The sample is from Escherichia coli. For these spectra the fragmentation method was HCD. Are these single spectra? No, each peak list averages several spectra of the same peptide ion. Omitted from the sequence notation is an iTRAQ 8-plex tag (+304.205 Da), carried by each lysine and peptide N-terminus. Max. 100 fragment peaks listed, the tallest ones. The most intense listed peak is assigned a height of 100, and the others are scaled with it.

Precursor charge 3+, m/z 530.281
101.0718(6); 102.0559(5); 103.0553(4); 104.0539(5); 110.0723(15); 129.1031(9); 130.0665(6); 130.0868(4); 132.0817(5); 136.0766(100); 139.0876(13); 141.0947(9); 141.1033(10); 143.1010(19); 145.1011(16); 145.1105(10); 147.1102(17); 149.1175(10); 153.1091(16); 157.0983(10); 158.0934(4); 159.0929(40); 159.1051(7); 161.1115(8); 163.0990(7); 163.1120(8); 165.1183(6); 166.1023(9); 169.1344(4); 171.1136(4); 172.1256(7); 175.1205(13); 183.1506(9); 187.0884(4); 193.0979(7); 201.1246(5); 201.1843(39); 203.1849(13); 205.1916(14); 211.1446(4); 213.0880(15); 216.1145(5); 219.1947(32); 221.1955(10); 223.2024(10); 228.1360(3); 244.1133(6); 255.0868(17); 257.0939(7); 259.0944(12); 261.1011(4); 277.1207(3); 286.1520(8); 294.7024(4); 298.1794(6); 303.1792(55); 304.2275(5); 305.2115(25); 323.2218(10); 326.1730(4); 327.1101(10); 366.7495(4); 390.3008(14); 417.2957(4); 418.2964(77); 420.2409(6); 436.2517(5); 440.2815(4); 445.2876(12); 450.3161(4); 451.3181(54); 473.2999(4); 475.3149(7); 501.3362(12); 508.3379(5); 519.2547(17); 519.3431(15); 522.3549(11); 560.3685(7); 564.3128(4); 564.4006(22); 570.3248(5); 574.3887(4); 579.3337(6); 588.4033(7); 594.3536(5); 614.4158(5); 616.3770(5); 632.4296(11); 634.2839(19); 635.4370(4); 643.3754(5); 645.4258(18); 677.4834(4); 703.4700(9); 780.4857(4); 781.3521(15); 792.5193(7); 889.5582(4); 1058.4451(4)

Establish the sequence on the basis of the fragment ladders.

Precursor: m/z 530.281; charge: 3+; neutral mass: 1587.821 Da.

Starting from water plus a proton (19.018), the y series reads from the C-terminus:
y1 175.1205: +156.1027 = R
y2 303.1792: +128.0587 = Q
y4 519.2547: +216.0755 = maybe C + L/I, or D + T, or E + S; order not shown
y5 634.2839: +115.0292 = D
y6 781.3521: +147.0682 = F
y(n) 1058.4451: +277.0930 = maybe N + Y; order not shown
Intact peptide (MH+) less the final y ion: 530.38 = perhaps L/I + L/I, after taking off the terminal +304.21

The b series goes from the N-terminus, and its starting value is a proton (1.007):
b1 418.2964: +417.2891 = L/I with the terminal +304.21
b3 588.4033: +170.1069 = maybe A + V, or G + L/I; order not shown
b4 645.4258: +57.0225 = G

b 418.2964 plus y 1058.4451 differs from the neutral mass plus two protons by 113.09 = L/I
b 588.4033 plus y 1058.4451 differs from the neutral mass plus two protons by 57.01 = G
b 645.4258 plus y 781.3521 differs from the neutral mass plus two protons by 163.06 = Y

Together the steps give LLGGYFD(216.0755 Da)QR, with each open stretch written as its mass. L = Leu or Ile.

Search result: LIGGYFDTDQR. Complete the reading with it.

216.0755 Da is TD, whose residues add up to 216.075.
The peptide's calculated mass is 1587.820 Da.

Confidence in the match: firm
Marked peaks:
101.0718 → immonium Q
136.0766 → immonium Y
158.0934 → y1-NH3
175.1205 → y1
228.1360 → IGG internal
286.1520 → y2-NH3
303.1792 → y2
305.2115 → intact tag
390.3008 → a1
418.2964 → b1
519.2547 → y4
588.4033 → b3
634.2839 → y5
645.4258 → b4
781.3521 → y6
1058.4451 → y9